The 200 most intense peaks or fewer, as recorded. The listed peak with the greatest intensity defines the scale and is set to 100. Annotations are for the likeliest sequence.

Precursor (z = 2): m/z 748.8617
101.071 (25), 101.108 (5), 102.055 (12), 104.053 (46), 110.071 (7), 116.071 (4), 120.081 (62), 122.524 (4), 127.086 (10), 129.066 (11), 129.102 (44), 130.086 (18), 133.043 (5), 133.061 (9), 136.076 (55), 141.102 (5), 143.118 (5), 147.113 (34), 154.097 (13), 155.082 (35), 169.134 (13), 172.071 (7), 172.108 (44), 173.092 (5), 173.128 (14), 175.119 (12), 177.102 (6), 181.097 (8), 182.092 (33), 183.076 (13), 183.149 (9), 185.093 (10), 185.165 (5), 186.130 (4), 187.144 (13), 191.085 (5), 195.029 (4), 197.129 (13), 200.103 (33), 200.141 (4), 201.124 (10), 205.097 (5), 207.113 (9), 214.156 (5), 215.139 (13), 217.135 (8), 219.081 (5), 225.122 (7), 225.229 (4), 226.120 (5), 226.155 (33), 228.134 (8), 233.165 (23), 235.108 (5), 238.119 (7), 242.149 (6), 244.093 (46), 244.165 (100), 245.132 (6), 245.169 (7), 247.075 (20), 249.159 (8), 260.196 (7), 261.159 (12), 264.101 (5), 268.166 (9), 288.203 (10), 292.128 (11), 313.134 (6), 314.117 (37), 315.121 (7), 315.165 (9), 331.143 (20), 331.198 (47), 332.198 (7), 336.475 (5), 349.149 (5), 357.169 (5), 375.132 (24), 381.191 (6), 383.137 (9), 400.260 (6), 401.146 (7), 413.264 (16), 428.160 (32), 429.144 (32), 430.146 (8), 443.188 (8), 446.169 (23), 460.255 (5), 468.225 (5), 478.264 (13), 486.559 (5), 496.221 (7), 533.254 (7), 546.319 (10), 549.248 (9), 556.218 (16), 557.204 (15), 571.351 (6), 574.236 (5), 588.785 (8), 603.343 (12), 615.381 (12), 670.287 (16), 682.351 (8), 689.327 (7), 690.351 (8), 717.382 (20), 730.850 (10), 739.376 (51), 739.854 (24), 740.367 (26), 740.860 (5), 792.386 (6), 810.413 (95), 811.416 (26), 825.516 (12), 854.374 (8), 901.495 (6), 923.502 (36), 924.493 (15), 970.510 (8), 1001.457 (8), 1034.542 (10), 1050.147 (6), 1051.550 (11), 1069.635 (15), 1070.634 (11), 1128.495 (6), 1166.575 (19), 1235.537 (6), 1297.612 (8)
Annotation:
a1 101.071
imm. K 101.108
imm. M 104.053
imm. F 120.081
int AG 129.066
y1-H2O 129.102
y1-NH3 130.086
y1 147.113
a2 172.108
int GF-CO 177.102
b2-H2O 182.092
b2-NH3 183.076
int SP 185.093
b2 200.103
int GF 205.097
int FS-CO 207.113
int QI-CO 214.156
int MD-CO 219.081
y2-H2O 226.155
int FS 235.108
int QI 242.149
int DQ 244.093
y2 244.165
y2 13C 245.169
int MD 247.075
b3-H2O 313.134
b3-NH3 314.117
b3-NH3 13C 315.121
b3 331.143
y3 331.198
y3 13C 332.198
int MDQ 375.132
b4-H2O 428.160
b4-NH3 429.144
b4-NH3 13C 430.146
b4 446.169
y4-H2O 460.255
y4 478.264
b5-H2O 556.218
b5-NH3 557.204
b5 574.236
b6-NH3 670.287
y6 682.351
y7 739.376
parent-H2O++ 739.854
y8 810.413
y8 13C 811.416
b9-H2O 854.374
y9 923.502
b10-H2O 1001.457
y10-NH3 1034.542
y10 1051.550
y11 1166.575
b12-H2O 1235.537
y12 1297.612
Proposed peptides:
* QAMDQIAGGFFSPK, 99%
PTMs: none | Molecular formula: C67H101N17O20S | Calculated monoisotopic mass: 1495.7129 Da | Precursor mass error: -2.7 ppm | Explained intensity: 63% | Bonds covered: 11 of 13 | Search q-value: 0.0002 | From protein: Alpha-1,4 glucan phosphorylase (pygma, A0A1S3L2W8) | Order not fixed by the main ion series: Q1-A2, G9-F10

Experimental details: The sample derives from Salmo salar. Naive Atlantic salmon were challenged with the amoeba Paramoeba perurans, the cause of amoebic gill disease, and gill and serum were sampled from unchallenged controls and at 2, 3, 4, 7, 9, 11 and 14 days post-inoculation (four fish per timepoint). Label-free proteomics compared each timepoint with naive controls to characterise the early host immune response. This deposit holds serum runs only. The digestion used trypsin. Setup: Q Exactive, HCD.